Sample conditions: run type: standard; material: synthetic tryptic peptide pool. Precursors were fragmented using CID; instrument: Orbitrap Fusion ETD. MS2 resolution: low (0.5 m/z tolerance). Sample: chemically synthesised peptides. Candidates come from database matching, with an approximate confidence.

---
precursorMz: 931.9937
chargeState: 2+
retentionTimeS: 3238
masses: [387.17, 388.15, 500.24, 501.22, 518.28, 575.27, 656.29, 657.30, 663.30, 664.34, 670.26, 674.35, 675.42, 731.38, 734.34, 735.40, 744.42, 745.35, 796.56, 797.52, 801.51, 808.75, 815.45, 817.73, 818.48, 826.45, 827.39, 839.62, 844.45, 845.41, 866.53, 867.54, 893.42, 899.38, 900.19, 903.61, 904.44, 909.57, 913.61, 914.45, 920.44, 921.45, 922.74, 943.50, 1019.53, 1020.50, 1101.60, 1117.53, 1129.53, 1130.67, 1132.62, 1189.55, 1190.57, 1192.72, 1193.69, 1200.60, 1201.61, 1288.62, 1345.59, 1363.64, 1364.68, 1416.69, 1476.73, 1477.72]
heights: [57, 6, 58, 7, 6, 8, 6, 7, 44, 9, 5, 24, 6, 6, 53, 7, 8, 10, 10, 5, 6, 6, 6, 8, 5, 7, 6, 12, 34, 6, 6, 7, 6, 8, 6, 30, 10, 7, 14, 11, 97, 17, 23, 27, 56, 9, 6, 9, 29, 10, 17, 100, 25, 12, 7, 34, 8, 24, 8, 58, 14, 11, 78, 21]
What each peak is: y3 (387.17), y3 13C (388.15), y4 (500.24), y4 13C (501.22), b5 (575.27), b6-H2O (656.29), b6-NH3 (657.30), y5 (663.30), y5 13C (664.34), b6 (674.35), b6 13C (675.42), b7 (731.38), y6 (734.34), y6 13C (735.40), b8-H2O (826.45), b8 (844.45), b8 13C (845.41), y7 (920.44), y7 13C (921.45), p-H2O++ (922.74), b9 (943.50), y8 (1019.53), y8 13C (1020.50), a10 (1101.60), b10 (1129.53), b10 13C (1130.67), y9 (1132.62), y10 (1189.55), y10 13C (1190.57), b11 (1200.60), b11 13C (1201.61), y11 (1288.62), b12-H2O (1345.59), b12 (1363.64), b12 13C (1364.68), y12 (1416.69), b13 (1476.73), b13 13C (1477.72)
Call: FVAEQVGLVWAYLPDR
Conf.: high
Could also be: -
Monoisotopic mass: 1861.9727 Da
Precursor error: +0.1 ppm
Explained intensity: 82%
Backbone bonds with an ion: 10 of 15
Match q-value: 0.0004
Specificity: one end was not made by the enzyme
Residues the ladder does not order: F1-E4, P14-R16